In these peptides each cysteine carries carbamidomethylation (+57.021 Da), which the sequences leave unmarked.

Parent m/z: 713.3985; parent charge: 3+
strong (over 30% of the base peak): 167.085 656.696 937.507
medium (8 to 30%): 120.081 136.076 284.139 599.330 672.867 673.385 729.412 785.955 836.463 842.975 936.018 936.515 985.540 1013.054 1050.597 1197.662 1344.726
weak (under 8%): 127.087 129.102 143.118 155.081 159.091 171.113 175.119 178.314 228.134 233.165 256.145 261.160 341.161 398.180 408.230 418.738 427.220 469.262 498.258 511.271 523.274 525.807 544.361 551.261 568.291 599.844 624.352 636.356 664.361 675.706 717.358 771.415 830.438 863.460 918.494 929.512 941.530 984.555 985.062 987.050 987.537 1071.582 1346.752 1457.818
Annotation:
  175.119 y1
  544.361 y4
  836.463 y6
  418.738 y6^2
  937.507 y7
  469.262 y7^2
  1050.597 y8
  525.807 y8^2
  1197.662 y9
  599.330 y9^2
  1344.726 y10
  672.867 y10^2
  1457.818 y11
  729.412 y11^2
  785.955 y12^2
  842.975 y13^2
  936.018 y14^2
  984.555 y15^2
  656.696 y15^3
  1013.054 y16^2
  675.706 y16^3
  171.113 b2
  568.291 b5
  941.530 b8
  664.361 y10-17^2
  551.261 b5-17
  1071.582 b9-17
  143.118 a2
  127.087 int GP-28
  155.081 int GP
  228.134 int NI
  233.165 int IF-28
  256.145 int PW-28
  261.160 int IF
  284.139 int PW
  341.161 int GPW
  398.180 int PWN
  408.230 int IFF
  511.271 int PWNI
  624.352 int PWNII
  771.415 int PWNIIF
  120.081 immonium F
  136.076 immonium Y
  159.091 immonium W
  936.515 y14^2 M+1
  985.062 y15^2 M+1
Peptide: LGPWNIIFFITYEQLKR
Probability correct: 99%
Competing matches: none close
Calculated mass: 2137.1724 Da; Intensity explained: 70%; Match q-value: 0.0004; Source protein: Brain mitochondrial carrier protein 1 (SLC25A14, O95258); Location: 306-322; Taxon: Homo sapiens; Neutral mass: 2137.174 Da; Order not shown by the fragments: Y12-E13, Q14-K16

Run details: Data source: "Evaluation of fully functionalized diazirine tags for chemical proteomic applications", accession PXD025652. Organism of origin: Homo sapiens. The digestion used trypsin. Which instrument and fragmentation? Orbitrap Fusion Lumos and HCD.